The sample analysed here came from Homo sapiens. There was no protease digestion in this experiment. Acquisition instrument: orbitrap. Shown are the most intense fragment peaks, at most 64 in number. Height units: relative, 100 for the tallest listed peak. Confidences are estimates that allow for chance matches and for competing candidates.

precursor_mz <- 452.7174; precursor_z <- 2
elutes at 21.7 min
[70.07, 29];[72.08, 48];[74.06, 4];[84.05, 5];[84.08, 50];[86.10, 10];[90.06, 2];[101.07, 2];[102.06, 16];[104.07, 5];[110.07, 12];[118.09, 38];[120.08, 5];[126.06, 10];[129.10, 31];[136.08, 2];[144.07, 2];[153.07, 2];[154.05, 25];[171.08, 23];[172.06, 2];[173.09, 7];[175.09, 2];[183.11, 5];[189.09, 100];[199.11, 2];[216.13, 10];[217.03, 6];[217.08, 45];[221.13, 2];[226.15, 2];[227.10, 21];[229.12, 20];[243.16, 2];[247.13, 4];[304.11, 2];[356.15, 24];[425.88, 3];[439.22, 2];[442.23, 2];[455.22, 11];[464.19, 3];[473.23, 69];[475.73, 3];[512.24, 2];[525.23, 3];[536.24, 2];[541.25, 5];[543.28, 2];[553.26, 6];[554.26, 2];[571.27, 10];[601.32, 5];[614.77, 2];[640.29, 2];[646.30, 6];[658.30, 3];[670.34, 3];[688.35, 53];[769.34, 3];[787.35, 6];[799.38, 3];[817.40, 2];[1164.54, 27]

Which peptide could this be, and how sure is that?
SESKPEEV, 0.99

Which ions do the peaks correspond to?
118.09 y1, 247.13 y2, 473.23 y4, 601.32 y5, 688.35 y6, 817.40 y7, 217.08 b2, 304.11 b3, 658.30 b6, 787.35 b7, 229.12 y2-H2O, 455.22 y4-H2O, 670.34 y6-H2O, 512.24 b5-NH3, 640.29 b6-H2O, 769.34 b7-H2O, 189.09 a2, 199.11 int PE-CO, 216.13 int SK, 226.15 int KP, 227.10 int PE, 356.15 int PEE, 442.23 int ESKP, 70.07 Imm-P, 72.08 Imm-V, 84.05 Imm-E-H2O, 84.08 Imm-K-NH3, 102.06 Imm-E

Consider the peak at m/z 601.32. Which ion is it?
At m/z 601.32 the ion is y5, which denotes the last 5 residues (KPEEV), charge 1+.